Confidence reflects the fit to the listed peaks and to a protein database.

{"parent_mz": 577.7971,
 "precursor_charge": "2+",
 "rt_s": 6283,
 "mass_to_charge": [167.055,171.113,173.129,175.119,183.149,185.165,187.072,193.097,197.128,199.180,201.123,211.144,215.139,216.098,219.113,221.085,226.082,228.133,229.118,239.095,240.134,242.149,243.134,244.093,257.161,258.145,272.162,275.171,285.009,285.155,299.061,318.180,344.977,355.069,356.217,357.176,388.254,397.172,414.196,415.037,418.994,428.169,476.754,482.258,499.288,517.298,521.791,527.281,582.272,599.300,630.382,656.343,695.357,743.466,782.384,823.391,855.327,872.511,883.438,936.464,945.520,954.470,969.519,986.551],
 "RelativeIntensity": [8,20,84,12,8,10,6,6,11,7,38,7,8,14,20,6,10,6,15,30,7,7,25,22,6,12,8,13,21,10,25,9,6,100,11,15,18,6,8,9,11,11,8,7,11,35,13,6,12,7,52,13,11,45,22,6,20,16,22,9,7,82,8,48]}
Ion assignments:
* 175.119 = y1
* 582.272 = y4
* 695.357 = y5
* 782.384 = y6
* 883.438 = y7
* 954.470 = y8
* 527.281 = y9++
* 201.123 = b2
* 272.162 = b3
* 936.464 = y8-H2O
* 173.129 = a2
Proposed peptide: TVATSIEMFR 99%
Formula: C50H83N13O16S
Calculated mass: 1153.5801 Da
Mass error: -0.4 ppm
Share of listed intensity explained: 27%
Bonds covered: 7 of 9
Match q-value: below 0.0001
Source protein: Elongation factor Tu (tufA, O66429)
Position in protein: 264-273
Protein's organism: Aquifex aeolicus
Precursor neutral mass: 1153.580 Da
Residues whose order the peaks leave open: E7-F9

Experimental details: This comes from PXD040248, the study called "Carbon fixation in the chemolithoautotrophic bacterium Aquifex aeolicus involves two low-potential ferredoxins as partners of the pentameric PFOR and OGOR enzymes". Source species: Aquifex aeolicus. Sample details: strain: VF5; material: cells; medium: SME mineral medium with thiosulfate under H2/CO2; time: late exponential phase; extract: total protein extract (5% SDS), S-Trap digestion. Enzymatic digestion was performed using trypsin. The mass spectrometer used was Q Exactive, with HCD as the fragmentation method.